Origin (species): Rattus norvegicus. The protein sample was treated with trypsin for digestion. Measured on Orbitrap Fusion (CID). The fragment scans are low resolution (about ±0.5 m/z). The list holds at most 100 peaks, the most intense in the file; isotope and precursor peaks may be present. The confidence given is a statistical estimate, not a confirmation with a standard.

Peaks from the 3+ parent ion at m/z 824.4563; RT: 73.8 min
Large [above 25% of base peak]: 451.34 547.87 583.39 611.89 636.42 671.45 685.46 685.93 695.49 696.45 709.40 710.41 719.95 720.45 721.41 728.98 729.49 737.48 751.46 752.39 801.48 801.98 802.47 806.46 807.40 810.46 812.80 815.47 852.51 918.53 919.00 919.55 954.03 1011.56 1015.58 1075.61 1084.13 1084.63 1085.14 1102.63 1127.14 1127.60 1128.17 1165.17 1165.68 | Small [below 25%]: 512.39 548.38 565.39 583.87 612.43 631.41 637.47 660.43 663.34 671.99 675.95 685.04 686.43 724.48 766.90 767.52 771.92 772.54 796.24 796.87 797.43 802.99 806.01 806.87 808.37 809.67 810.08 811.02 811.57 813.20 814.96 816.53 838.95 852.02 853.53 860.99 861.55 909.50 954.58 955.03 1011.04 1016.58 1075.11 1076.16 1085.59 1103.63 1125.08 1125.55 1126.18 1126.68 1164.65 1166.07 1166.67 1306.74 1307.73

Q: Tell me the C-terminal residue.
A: Residue: lysine (K).

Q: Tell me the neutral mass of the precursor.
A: It is 2470.347 Da, since (m/z − 1.00728) × 3 gives that value.

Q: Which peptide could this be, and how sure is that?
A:
  [iTRAQ8plex]-K[iTRAQ8plex]TGQAAGFSYTDANK[iTRAQ8plex] - very strong

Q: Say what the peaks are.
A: y1+ (451.34); b4++ (512.39); b5++ (547.87); y2+ (565.39); b6++ (583.39); b7++ (611.89); y3+ (636.42); y3+ iso1 (637.47); b8++ (685.46); b9++ (728.98); b1+ (737.48); y4+ (751.46); y4+ iso1 (752.39); b10++ (810.46); y5+ (852.51); y5+ iso1 (853.53); b11++ (860.99); b12++ (918.53); b13++ (954.03); b14++ (1011.04); y6+ (1015.58); y6+ iso1 (1016.58); y7+ (1102.63); y7+ iso1 (1103.63); b6+ (1165.68); y9+ (1306.74); y9+ iso1 (1307.73)

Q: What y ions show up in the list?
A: y1, y2, y3, y4, y5, y6, y7 and y9.

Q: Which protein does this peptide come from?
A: Cytochrome c, somatic (Cycs, P62898), residues 40 to 54; it is shared, with other genes numbering 1.